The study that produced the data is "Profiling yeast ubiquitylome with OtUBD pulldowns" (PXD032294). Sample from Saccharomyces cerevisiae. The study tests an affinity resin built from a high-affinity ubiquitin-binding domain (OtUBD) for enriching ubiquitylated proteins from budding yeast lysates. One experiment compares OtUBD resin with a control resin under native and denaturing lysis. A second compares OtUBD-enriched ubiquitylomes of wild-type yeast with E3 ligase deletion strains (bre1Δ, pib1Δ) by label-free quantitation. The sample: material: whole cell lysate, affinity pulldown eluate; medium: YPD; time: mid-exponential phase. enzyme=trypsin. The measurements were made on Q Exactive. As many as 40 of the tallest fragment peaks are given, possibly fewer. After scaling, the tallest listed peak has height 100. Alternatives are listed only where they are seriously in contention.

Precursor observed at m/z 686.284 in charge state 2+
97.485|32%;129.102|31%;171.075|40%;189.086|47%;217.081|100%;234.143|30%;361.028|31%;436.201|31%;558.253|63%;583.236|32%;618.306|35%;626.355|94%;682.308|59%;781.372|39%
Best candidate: TDSDGDVVM(ox)SDSK
Est. probability: 99%
PTMs: oxidation on M9
Molecular formula: C52H86N14O27S
Calculated monoisotopic mass: 1370.5508 Da
Source protein: SAGA complex/NuA4 acetyltransferase complex subunit TRA1 (TRA1, P38811)
Position in protein: 2053-2065
Order taken from the database: T1-D2, S3-D6, S10-D11, S12-K13
Interpreted peaks:
mz,ion
234.14,y2
436.20,y4
583.24,y5
682.31,y6
781.37,y7
217.08,b2
129.10,y1-H2O
618.31,y6-CH4SO
189.09,a2